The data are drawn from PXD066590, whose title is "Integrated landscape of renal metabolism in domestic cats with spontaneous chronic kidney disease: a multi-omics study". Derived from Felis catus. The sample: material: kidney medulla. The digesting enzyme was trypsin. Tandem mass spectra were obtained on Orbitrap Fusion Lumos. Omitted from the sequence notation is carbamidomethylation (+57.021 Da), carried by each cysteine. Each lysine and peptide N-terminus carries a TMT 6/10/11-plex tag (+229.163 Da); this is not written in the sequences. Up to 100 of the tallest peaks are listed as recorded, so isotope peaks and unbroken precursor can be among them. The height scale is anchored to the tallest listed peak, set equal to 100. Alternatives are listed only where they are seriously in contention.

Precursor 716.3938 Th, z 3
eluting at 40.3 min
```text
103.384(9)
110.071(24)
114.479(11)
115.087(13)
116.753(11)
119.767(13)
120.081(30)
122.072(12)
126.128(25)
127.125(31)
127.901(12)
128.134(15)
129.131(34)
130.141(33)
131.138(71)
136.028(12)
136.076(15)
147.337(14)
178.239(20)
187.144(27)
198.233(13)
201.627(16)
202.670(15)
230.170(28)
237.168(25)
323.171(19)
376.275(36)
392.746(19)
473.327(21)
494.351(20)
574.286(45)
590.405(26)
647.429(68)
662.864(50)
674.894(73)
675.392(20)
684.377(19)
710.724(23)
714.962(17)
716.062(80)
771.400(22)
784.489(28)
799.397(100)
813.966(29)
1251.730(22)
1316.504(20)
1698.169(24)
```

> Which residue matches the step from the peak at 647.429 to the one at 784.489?
They sit 137.060 apart, and that matches histidine (H) (residue mass 137.059).

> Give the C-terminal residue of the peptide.
The residue is lysine (K).

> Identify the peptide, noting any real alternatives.
SPCPQPPQIEHGTIK 0.99

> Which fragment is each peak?
110.071,imm(H)
126.128,reporter
127.125,reporter
128.134,reporter
129.131,reporter
130.141,reporter
131.138,reporter
230.170,intact tag
323.171,internal-PQP
376.275,y1
392.746,y5 2+
574.286,b3
590.405,y3
647.429,y4
674.894,y10 2+
675.392,y10 2+ isotope
710.724,parent-NH3 3+
771.400,a5
784.489,y5
799.397,b5
1251.730,y9

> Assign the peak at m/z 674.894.
The m/z 674.894 peak is y10 2+, meaning the last 10 residues (PPQIEHGTIK), charge 2+.

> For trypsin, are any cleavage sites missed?
No missed cleavages.